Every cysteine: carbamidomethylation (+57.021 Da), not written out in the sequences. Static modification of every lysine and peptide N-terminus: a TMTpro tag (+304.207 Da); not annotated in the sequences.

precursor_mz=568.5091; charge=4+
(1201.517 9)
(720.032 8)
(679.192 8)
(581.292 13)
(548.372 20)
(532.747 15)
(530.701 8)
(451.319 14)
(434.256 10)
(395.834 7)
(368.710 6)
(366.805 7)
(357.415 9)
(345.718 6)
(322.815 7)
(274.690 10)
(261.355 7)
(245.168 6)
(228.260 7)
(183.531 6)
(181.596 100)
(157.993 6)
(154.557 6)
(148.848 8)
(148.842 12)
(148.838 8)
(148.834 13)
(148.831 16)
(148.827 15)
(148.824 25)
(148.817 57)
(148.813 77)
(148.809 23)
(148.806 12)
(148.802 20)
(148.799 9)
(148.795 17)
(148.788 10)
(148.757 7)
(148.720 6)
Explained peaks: 274.69 = y2++ | 434.26 = b1 | 451.32 = y1 | 548.37 = y2 | 581.29 = b2
Putative IDs:
1. EM[Oxidation]LAS[Phospho]DDEEESSPK (prob. 0.60)
2. EM[Oxidation]LASDDEEESS[Phospho]PK (prob. 0.20)
3. EM[Oxidation]LASDDEEES[Phospho]SPK (prob. 0.10)
The fragments leave the site open.
Protein match: Nexilin (Nexn, Q7TPW1)
Location: 12-25
Neutral mass: 2270.007 Da

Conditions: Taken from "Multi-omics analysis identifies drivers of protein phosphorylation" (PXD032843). This sample is of Mus musculus origin. Sample details: strain: Collaborative Cross strains (mixed in multiplex); material: heart; treatment: fasted 6 hours; extract: Fe-NTA phosphopeptide enrichment; multiplexed samples: male and female mice of 58 Collaborative Cross strains plus pooled reference. Proteins were subjected to digestion with trypsin. Fragmentation = HCD.